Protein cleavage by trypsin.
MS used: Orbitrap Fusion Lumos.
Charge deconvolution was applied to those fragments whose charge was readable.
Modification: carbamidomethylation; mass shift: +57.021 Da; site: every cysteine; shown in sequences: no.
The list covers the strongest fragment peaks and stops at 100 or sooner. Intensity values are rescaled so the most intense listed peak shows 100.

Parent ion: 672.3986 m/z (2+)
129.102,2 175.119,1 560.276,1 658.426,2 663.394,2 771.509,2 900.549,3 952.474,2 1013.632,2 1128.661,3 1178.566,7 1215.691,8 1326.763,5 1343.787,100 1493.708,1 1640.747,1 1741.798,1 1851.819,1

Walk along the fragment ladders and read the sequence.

The uncharged mass of the precursor at m/z 672.3986 (2+) is 1342.783 Da.

From a start of water plus a proton (19.018), the y ions read from the C-terminal end:
y1 175.119: +156.101 = R
y? 658.426: +483.307 = a gap that this step does not resolve
y? 771.509: +113.083 = L/I
y? 900.549: +129.040 = E
y? 1013.632: +113.083 = L/I
y? 1128.661: +115.029 = D
y? 1215.691: +87.030 = S
Difference between MH+ and the last y ion: 128.10 = K

These singly charged ions give only part of the sequence: KSDLEL[483.307]R. Leu and Ile weigh the same, so both are written L.

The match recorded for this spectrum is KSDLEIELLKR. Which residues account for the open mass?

483.307 Da is ELLK, whose residues add up to 483.306.
Peptide mass: 1342.782 Da (calculated).

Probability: 99%
Annotated peaks: 175.119 -> y1 +R, 658.426 -> y5, 771.509 -> y6 +I, 900.549 -> y7 +E, 1013.632 -> y8 +L, 1128.661 -> y9 +D, 1215.691 -> y10 +S, 663.394 -> prec-H2O++, 1343.787 -> prec